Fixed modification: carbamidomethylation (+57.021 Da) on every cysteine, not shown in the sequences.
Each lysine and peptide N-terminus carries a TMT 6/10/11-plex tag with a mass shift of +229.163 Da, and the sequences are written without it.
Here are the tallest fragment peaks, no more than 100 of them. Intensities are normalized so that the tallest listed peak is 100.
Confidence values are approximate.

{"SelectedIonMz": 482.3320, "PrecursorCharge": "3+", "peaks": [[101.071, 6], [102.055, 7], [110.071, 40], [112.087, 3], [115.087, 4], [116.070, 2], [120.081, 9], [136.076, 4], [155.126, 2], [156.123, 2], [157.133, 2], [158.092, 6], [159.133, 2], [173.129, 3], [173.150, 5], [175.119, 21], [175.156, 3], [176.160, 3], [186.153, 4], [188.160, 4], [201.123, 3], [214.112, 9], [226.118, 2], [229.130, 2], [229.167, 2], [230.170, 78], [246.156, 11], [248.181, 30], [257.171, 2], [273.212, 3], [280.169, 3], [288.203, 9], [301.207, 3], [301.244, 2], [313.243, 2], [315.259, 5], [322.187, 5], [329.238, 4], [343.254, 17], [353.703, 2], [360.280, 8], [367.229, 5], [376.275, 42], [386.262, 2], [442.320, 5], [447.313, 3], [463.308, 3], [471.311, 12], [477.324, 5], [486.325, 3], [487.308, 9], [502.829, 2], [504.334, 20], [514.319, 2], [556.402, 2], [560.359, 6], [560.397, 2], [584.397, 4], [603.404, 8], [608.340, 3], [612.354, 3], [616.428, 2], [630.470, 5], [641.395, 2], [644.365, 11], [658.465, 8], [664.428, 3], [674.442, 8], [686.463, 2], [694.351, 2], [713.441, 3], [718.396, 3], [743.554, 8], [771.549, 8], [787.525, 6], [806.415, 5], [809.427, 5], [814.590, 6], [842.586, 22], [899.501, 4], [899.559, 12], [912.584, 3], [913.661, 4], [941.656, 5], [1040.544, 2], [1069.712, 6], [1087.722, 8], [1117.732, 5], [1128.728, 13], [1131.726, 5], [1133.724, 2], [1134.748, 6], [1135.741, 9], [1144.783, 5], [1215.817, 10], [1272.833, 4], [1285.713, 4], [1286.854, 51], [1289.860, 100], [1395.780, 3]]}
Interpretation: AKLAVQK
Conf.: 0.99
Alternatives: n/a
Precursor mass error: -0.3 ppm | Share of listed intensity explained: 31% | Bond coverage: 6 of 6 | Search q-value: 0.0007 | Order taken from the database: none
Assignments:
101.071,immonium Q
230.170,intact tag
273.212,a1
301.207,b1
376.275,y1
486.325,y2-H2O
487.308,y2-NH3
504.334,y2
603.404,y3
630.470,a2
658.465,b2
674.442,y4
743.554,a3
771.549,b3
787.525,y5
814.590,a4
842.586,b4
913.661,a5
941.656,b5
1069.712,b6
1144.783,y6

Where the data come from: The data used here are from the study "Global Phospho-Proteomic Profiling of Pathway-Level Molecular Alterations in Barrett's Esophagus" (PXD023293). In terms of species, the sample is from Homo sapiens. For digestion, trypsin was used. Recorded on Q Exactive HF-X. The software merged each recognised isotope cluster into one peak at charge 1.